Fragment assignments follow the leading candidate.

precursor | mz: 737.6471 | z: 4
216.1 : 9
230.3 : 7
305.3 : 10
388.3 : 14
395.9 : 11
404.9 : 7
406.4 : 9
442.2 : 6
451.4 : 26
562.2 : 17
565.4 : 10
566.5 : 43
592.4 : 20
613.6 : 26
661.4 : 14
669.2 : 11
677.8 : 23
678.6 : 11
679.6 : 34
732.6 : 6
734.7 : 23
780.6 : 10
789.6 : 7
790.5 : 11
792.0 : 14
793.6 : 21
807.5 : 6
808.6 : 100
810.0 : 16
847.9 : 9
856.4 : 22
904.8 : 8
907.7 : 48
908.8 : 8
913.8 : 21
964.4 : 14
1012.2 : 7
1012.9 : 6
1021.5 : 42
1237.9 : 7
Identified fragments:
451.4  y(1)
566.5  y(2)
679.6  y(3)
793.6  y(4)
613.6  y(5)^2
734.7  y(7)^2
792.0  y(8)^2
856.4  y(9)^2
913.8  y(10)^2
964.4  y(11)^2
406.4  b(1)
592.4  b(3)
808.6  b(5)
404.9  b(5)^2
907.7  b(6)
562.2  b(8)^2
1237.9  b(9)
904.8  y(10)-H2O^2
1012.2  y(12)-H2O^2
790.5  b(5)-H2O
661.4  b(4)-H2O or y(3)-H2O
780.6  a(5) or y(15)-H2O^3
1021.5  y(12)^2 or b(7)
908.8  b(6)+i
Match: (+304.21)-TADSEVNTDQDIEK(+304.21)NLDK(+304.21) [confident]
PTMs: a TMTpro tag on the N-terminus, a TMTpro tag on K14 and a TMTpro tag on K18 | Elemental formula: C106[13C]21H210N26[15N]6O46 | Share of listed intensity explained: 77% | Cleavages seen: 14 of 17 | Organism: Mus musculus | Measured neutral mass: 2946.559 Da | Stretches of unproven order: A2-D3, S4-E5, I12-E13

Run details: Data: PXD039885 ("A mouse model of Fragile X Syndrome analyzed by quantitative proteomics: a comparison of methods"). Sampled organism(s): Mus musculus. Conditions of this sample: material: cerebellum; tmt mix: wild type and Fmr1 knockout. Peptides were produced with trypsin as the protease. MS2 spectra: HCD, acquired on Orbitrap Eclipse. The fragment scans are low resolution (about ±0.5 m/z).